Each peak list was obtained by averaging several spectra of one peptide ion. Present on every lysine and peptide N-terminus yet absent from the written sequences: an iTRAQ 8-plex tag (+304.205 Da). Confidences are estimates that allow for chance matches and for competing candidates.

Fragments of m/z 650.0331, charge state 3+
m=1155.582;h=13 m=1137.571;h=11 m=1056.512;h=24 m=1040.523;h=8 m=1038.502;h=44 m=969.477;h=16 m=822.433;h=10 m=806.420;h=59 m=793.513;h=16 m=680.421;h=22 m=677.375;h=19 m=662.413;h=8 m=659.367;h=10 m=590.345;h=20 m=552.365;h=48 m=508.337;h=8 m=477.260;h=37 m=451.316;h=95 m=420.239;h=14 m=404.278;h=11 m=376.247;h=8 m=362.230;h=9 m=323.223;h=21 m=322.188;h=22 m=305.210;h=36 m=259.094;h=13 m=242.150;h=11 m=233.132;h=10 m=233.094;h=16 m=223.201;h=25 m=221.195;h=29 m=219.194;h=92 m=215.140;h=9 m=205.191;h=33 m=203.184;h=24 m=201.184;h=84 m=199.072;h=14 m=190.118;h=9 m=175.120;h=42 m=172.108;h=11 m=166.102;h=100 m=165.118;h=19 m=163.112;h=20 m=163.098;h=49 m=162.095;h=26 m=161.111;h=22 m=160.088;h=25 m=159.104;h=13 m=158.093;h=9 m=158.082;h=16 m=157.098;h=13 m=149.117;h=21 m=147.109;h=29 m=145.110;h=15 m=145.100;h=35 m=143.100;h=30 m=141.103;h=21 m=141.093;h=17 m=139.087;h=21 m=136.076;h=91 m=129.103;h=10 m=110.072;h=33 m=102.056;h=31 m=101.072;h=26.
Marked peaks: 451.316: y1, 136.076: immonium Y, 806.420: b5, 552.365: y2, 1038.502: b7-H2O, 477.260: b2, 305.210: intact tag, 102.056: immonium E, 101.072: immonium Q, 1056.512: b7, 680.421: y3, 590.345: b3, 677.375: b4, 793.513: y4, 969.477: b6, 1155.582: b8, 1137.571: b8-H2O, 659.367: b4-H2O, 362.230: b1, 662.413: y3-H2O
Proposed peptide: GDLSEYSVIQTK (99%)
Modifications: only the fixed ones; Elemental formula: C72[13C]14H142N20[15N]2O28; Bond coverage: 11 of 11; Protein match: UTP--glucose-1-phosphate uridylyltransferase (galF, P0AAB6); Order not shown by the fragments: none

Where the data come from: Origin (species): Escherichia coli. Fragmentation was done with HCD.